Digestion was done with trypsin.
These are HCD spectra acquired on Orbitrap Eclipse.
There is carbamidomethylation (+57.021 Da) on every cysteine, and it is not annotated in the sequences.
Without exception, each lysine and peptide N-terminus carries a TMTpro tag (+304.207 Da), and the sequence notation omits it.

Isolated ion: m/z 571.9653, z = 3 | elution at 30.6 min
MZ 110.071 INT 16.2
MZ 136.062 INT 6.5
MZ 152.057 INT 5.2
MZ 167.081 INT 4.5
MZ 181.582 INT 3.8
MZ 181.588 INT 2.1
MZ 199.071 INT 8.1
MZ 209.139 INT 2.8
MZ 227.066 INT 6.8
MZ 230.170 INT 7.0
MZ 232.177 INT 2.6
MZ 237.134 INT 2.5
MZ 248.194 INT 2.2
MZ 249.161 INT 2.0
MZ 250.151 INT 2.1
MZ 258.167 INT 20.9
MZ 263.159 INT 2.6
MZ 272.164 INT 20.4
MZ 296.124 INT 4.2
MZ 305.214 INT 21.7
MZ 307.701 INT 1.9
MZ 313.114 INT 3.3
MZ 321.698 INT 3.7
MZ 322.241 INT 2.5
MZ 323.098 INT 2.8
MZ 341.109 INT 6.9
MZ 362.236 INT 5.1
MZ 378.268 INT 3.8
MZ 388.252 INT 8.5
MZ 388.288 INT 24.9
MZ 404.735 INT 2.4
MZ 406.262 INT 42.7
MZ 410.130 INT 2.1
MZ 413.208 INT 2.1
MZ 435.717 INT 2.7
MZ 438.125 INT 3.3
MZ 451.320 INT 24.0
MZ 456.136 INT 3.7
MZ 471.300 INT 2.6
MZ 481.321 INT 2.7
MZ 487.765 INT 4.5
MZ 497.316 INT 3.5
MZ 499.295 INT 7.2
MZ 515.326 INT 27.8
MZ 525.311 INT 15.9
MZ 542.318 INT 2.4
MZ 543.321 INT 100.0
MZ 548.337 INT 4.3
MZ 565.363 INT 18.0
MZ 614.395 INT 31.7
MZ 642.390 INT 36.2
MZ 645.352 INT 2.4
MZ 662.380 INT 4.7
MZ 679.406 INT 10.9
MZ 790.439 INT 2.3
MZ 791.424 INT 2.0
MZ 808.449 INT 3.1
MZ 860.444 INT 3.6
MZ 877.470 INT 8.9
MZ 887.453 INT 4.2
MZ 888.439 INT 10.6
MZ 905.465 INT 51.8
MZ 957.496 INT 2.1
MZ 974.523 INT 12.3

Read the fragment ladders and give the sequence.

Precursor (3+) at m/z 571.9653: neutral mass 1712.874 Da.

y ladder, read from the C-terminal end, beginning with water plus a proton (19.018):
y1 451.320: +432.302 = K(+304.21)
y2 565.363: +114.043 = N
y3 679.406: +114.043 = N
y4 808.449: +129.043 = E
From the last y ion to the whole peptide (MH+): 905.43 = a stretch of undetermined residues

b series (read from the N-terminus; start 1.007, a proton):
b1 406.262: +405.255 = T with the terminal +304.21
b2 543.321: +137.059 = H
b3 642.390: +99.069 = V

Between the cleavages of b 642.390 and y 808.449, by the precursor mass: 264.05 = a stretch of undetermined residues

These steps get as far as THV[264.05 Da]ENNK, leaving the gaps open.

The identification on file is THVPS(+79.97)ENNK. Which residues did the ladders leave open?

PS(+79.97) accounts for the 264.05 gap (calc. 264.051).
Peptide mass: 1712.874 Da (calculated).

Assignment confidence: 0.99
Fragment annotation:
  451.320 y_1
  565.363 y_2
  679.406 y_3
  808.449 y_4
  406.262 b_1
  543.321 b_2
  272.164 b_2++
  642.390 b_3
  321.698 b_3++
  548.337 y_2-NH3
  662.380 y_3-NH3
  790.439 y_4-H2O
  791.424 y_4-NH3
  877.470 y_5-H3PO4
  974.523 y_6-H3PO4
  487.765 y_6-H3PO4++
  525.311 b_2-H2O
  263.159 b_2-H2O++
  378.268 a_1
  515.326 a_2
  614.395 a_3
  209.139 int(HV-CO)
  237.134 int(HV)
  110.071 imm. H
  305.214 tag ion